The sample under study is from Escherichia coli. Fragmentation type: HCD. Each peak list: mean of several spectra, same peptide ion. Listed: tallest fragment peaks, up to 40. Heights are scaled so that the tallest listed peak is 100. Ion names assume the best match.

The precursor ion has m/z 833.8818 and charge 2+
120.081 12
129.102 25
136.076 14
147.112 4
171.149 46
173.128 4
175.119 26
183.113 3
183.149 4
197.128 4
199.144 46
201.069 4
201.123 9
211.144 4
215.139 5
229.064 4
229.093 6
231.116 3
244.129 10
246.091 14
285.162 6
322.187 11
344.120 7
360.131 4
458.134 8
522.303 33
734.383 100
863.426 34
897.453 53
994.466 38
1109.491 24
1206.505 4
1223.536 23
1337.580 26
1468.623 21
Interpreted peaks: 175.119 y1 +R, 322.187 y2 +F, 522.303 y4 +SI, 734.383 y6 +PD, 863.426 y7 +E, 994.466 y8 +M, 1109.491 y9 +D, 1223.536 y10 +N, 1337.580 y11 +N, 1468.623 y12 +M, 199.144 b2 +VV, 1206.505 y10-NH3, 171.149 a2, 173.128 internal-SI-CO, 183.113 internal-SI-H2O, 201.123 internal-SI, 229.093 internal-NN, 231.116 internal-VM, 246.091 internal-MN, 344.120 internal-NND, 360.131 internal-MNN, 120.081 immonium F
Ranked matches: {"VVMNNDMEPDSIFR": "99%"}
Modified residues: none
Theoretical neutral mass: 1665.7491 Da
Protein match: tRNA-modifying protein YgfZ (ygfZ, P0ADE8)
Species: Escherichia coli
Residues the ladder does not order: P9-D10, S11-I12